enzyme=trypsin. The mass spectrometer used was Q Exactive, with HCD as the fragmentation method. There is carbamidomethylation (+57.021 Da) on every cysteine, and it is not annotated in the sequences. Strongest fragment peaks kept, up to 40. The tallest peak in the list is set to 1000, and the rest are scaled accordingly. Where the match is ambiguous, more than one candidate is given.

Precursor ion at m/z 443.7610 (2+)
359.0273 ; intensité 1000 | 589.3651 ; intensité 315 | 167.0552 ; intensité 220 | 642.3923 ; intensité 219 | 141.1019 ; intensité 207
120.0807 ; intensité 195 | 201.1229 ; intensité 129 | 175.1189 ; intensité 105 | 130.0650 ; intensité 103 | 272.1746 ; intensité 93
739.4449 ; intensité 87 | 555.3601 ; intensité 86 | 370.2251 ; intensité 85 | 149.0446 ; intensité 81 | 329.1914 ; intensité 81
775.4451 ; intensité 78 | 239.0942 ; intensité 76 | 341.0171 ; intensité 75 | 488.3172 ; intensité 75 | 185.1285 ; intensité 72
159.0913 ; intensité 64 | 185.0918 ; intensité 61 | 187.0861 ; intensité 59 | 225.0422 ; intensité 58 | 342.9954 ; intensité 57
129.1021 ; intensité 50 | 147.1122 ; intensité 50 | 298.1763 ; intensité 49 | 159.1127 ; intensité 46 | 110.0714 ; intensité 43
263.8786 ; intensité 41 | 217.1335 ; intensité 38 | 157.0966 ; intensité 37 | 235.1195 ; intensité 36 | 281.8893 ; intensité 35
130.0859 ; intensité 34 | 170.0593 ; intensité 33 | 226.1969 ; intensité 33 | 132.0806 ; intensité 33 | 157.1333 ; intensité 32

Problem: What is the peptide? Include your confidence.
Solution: FPSIIGPR - 0.99

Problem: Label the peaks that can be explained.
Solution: 120.08 (imm F), 175.12 (y1), 217.13 (a2), 272.17 (y2), 298.18 (internal PSI), 329.19 (y3), 370.23 (y7++), 555.36 (y5), 642.39 (y6), 739.44 (y7)

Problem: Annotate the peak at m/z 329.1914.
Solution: Ion y3 is the peak at m/z 329.1914: the last 3 residues (GPR), charge 1+.

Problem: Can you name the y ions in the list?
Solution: y1, y2, y3, y5, y6 and y7.